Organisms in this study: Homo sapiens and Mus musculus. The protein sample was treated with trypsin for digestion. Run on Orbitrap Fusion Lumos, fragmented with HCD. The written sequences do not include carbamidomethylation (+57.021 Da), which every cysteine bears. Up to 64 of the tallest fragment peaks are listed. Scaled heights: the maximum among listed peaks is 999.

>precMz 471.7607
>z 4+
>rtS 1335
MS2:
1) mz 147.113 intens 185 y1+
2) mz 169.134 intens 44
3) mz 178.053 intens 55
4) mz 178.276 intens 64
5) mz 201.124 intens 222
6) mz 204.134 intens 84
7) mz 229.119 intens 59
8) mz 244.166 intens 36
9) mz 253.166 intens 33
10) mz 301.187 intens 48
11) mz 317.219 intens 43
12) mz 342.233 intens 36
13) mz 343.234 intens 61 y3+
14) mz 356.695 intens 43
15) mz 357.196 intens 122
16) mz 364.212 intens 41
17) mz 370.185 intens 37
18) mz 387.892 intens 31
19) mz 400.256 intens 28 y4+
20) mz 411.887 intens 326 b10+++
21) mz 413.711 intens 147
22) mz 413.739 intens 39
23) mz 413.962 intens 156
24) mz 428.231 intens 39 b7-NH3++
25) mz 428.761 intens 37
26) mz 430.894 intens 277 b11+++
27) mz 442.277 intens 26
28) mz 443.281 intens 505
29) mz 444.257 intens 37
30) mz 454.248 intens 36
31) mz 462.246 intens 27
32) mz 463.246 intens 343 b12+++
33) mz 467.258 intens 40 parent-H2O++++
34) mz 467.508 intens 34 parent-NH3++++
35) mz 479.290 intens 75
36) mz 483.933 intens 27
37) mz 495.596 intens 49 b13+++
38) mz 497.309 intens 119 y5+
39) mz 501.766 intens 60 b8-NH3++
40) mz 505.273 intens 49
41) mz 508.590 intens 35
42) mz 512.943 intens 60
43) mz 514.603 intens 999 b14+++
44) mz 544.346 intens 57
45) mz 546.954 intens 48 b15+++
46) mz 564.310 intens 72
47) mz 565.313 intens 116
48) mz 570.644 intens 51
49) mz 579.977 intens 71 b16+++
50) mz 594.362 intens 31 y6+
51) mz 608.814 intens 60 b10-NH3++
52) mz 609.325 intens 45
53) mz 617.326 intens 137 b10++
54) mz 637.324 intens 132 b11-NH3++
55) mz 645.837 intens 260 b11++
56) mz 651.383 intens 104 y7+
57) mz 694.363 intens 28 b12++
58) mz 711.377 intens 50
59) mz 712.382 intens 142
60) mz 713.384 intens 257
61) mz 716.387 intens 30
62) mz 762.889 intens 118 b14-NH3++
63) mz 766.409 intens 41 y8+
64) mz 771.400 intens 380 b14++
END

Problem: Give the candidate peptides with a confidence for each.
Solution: {"RRSTSRQFVDGPPGPVK": "99%"}